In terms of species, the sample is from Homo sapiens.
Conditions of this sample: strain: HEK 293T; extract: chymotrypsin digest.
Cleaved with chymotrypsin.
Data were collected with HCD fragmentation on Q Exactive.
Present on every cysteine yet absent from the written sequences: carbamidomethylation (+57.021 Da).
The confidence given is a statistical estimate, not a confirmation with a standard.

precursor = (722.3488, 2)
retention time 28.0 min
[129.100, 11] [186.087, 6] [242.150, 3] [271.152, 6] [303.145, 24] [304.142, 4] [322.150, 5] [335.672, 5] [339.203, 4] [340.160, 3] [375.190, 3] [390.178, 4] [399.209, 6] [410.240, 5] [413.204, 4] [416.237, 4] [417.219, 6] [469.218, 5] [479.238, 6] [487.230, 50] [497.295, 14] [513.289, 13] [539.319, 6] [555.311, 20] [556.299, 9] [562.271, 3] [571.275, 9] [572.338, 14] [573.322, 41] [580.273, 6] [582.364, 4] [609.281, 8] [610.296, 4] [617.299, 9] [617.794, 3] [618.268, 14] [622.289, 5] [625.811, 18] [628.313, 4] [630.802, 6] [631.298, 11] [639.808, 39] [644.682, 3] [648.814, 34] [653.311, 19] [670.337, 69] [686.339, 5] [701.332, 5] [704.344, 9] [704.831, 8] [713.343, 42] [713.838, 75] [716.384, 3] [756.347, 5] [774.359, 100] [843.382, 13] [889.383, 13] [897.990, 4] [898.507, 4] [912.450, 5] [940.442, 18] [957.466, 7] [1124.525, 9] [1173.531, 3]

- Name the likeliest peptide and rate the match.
  GGRQRN(deam)GVMPSHF (99%)

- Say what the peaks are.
    774.36 y7
  713.84 parent-NH3++
  670.34 b6
  487.23 y4
  713.34 parent-H2O++
  639.81 b12++
  303.15 y2
  555.31 b5
  653.31 b6-NH3
  940.44 b9-NH3
  618.27 y5
  889.38 y8
  631.30 b12-NH3++
  571.28 b11++
  1124.53 b11-NH3
  957.47 b9
  479.24 b9++
  271.15 b3
  399.21 b4
  630.80 b12-H2O++
  469.22 y4-H2O
  756.35 y7-H2O
  322.15 internal-PSH
  335.67 b6++
  390.18 y3
  304.14 internal-PSH-H2O
  562.27 b11-H2O++

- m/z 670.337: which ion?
  The ion at m/z 670.337 is b6, corresponding to the first 6 residues (GGRQRN), charge 1+.

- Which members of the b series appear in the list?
  b3, b4, b5, b6, b9, b11 and b12.

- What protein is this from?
  Small ribosomal subunit protein eS19 (RPS19, P39019), residues 80 to 92.

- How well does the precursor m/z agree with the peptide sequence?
  From the calculated m/z, 722.3491, an error of -0.5 ppm follows.